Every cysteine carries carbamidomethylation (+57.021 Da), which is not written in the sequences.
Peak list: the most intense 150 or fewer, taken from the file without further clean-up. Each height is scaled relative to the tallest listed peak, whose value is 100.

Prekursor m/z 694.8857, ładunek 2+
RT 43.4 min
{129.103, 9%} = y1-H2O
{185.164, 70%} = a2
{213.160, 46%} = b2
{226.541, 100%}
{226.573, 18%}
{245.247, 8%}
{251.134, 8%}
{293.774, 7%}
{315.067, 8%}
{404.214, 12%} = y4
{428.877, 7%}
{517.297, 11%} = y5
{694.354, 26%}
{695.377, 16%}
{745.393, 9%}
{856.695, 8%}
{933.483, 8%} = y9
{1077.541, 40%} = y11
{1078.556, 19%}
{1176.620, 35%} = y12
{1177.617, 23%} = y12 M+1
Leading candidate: LVVGSSTEVIAGEK (probable, 90%)
Modified residues: none; Elemental formula: C60H105N15O22; Calculated monoisotopic mass: 1387.7559 Da; Explained intensity: 52%; Cleavages seen: 5 of 13; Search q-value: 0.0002; Precursor neutral mass: 1387.757 Da; Order taken from the database: L1-V2, G4-S5, S6-V9, A11-K14

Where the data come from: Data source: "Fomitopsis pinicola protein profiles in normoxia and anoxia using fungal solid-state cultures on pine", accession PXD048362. Material from Fomitopsis pinicola was analysed. Protein digestion was performed with trypsin. MS used: Orbitrap Exploris 480.